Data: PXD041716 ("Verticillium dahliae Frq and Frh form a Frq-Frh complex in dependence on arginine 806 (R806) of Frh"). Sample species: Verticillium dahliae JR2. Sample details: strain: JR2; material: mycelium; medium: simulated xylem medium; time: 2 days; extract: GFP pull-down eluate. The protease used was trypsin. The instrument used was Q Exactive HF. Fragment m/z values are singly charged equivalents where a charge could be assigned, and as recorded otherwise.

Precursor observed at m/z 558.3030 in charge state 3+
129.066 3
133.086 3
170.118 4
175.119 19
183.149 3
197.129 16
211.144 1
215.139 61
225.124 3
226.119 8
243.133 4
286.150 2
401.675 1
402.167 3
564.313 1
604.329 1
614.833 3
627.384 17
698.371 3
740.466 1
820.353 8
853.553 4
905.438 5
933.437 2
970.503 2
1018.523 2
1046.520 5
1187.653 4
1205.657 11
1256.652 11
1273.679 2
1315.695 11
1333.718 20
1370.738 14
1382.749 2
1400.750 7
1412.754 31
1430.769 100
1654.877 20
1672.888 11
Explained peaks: none made
Potential peptides: unidentified